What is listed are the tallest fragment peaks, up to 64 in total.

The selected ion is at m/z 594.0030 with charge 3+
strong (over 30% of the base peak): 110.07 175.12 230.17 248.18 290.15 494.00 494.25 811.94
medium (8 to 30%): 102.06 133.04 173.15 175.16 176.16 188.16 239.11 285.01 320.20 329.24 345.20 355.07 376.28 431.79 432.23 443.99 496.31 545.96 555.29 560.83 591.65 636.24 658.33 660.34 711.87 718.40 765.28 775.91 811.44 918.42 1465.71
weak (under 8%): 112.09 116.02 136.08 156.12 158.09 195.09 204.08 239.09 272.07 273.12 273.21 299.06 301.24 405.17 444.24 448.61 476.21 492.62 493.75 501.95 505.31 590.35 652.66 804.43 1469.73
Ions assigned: 376.28 [y(1) +K[TMT6plex]] | 505.31 [y(2) +E] | 431.79 [y(3) 2+ +K[TMT6plex]] | 496.31 [y(4) 2+ +E] | 560.83 [y(5) 2+ +E] | 718.40 [y(8) 2+ +SLD] | 345.20 [b(1) +[TMT6plex]-D] | 432.23 [b(2) +S] | 660.34 [b(4) +LD] | 918.42 [b(6) +EE] | 102.06 [imm(E)] | 230.17 [tag ion]
Best hit: [TMT6plex]-DSLDEEK[TMT6plex]EK[TMT6plex] - highly likely, 90%
Elemental formula: C68[13C]12H133N14[15N]3O27
Calculated mass: 1778.9870 Da
Mass error: +0.1 ppm
Matched intensity: 25%
Backbone bonds with an ion: 7 of 8
Organism: Bos taurus
Observed mass: 1778.987 Da
Order not shown by the fragments: L3-D4

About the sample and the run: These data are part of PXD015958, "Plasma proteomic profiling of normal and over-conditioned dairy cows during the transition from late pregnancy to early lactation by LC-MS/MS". The sample material stems from Bos taurus. Sample conditions: strain: Holstein; material: blood plasma. Proteins were cut into peptides with trypsin. The mass spectrometer was Q Exactive Plus.